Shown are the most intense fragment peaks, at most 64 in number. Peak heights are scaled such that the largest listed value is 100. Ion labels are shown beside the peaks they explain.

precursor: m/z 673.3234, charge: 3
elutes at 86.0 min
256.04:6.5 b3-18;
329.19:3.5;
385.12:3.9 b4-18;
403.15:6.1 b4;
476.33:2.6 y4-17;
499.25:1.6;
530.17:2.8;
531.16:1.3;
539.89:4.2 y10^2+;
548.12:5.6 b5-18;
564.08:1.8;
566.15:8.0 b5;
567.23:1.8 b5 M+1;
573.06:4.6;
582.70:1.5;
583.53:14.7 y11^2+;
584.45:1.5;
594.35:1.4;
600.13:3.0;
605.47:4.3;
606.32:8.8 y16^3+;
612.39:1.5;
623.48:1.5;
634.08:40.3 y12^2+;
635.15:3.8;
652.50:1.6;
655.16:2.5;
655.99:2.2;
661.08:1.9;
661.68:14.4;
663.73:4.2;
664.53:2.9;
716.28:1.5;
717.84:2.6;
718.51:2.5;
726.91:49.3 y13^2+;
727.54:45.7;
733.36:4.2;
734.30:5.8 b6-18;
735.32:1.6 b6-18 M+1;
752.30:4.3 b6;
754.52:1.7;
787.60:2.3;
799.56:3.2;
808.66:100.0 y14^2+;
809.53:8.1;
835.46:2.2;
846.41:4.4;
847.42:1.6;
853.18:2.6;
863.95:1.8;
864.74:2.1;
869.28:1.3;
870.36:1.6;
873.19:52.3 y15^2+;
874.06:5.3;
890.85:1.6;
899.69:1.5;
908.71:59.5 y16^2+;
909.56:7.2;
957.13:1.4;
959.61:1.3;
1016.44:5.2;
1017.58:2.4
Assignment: DSAEYWTSDTNALAAFKK
Chance of being right: 90%
Modifications: none
Formula: C90H132N22O31
Calculated mass: 2016.9429 Da
Precursor mass error: +2.7 ppm
Observed mass: 2016.948 Da

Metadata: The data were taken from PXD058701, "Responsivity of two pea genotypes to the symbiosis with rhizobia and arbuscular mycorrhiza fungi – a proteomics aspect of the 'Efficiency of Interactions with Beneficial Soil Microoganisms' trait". The analysed material came from Lathyrus oleraceus. Digestion was done with trypsin. The mass spectrometer used was LTQ Orbitrap, with CID as the fragmentation method. Low-resolution MS/MS; allow 0.5 m/z on fragment masses.